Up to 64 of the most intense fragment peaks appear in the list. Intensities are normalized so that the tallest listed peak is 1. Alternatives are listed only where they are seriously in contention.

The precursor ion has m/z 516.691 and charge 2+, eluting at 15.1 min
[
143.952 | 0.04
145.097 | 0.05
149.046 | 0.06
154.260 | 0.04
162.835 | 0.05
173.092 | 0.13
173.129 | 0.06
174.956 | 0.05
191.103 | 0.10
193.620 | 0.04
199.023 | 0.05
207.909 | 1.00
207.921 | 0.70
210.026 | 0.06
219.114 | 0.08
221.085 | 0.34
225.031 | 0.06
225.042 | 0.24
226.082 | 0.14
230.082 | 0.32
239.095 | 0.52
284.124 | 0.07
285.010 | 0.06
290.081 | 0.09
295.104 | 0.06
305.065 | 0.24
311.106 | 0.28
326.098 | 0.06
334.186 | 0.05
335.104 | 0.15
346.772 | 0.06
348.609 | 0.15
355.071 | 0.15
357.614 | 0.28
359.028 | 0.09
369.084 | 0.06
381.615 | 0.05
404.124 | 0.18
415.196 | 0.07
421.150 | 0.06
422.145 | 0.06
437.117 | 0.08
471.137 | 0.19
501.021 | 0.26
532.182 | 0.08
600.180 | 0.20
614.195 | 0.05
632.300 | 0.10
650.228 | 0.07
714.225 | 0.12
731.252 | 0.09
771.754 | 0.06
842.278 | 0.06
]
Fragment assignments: y2 +AT 191.103, b2 +YM[Oxidation] 311.106, b3 +C[Carbamidomethyl] 471.137, b4 +E 600.180, b5 +N 714.225, b6 +Q 842.278, y2-H2O 173.092, y4-H2O 415.196, b5-CH4SO 650.228
Suggested sequence: YM[Oxidation]C[Carbamidomethyl]ENQAT 0.75
Neutral mass: 1031.367 Da

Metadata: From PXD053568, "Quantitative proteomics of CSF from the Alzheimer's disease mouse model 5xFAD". Biological source: Mus musculus. Sample conditions: material: cerebrospinal fluid. Proteolysis: trypsin. Data were collected with HCD fragmentation on Q Exactive HF.